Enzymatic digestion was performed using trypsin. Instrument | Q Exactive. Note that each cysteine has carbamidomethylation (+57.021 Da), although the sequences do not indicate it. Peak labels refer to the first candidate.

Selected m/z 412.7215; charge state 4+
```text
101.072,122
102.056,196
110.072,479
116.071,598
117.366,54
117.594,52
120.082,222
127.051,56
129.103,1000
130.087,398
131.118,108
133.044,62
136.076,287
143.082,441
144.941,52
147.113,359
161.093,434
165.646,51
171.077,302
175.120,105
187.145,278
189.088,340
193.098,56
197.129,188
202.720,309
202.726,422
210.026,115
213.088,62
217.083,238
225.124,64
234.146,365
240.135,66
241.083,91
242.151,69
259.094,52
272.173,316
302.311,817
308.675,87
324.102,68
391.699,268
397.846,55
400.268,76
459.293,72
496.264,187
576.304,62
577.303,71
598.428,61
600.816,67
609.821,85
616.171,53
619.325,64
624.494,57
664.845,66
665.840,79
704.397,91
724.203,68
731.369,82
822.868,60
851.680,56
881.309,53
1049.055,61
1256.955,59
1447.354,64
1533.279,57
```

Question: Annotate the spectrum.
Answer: [(129.10, "y1-H2O"), (161.09, "a2"), (130.09, "y1-NH3"), (234.15, "y2"), (147.11, "y1"), (189.09, "b2"), (171.08, "b2-H2O"), (102.06, "Imm-E"), (101.07, "Imm-Q"), (704.40, "y6"), (609.82, "y10^2"), (600.82, "b10^2"), (664.85, "y11-H2O^2"), (576.30, "y5")]

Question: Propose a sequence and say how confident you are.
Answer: STLQEEQKKQDVSK
Estimated confidence: very high, 99%

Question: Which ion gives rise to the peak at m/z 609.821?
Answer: m/z 609.821 is y10^2: the last 10 residues (EEQKKQDVSK), charge 2+.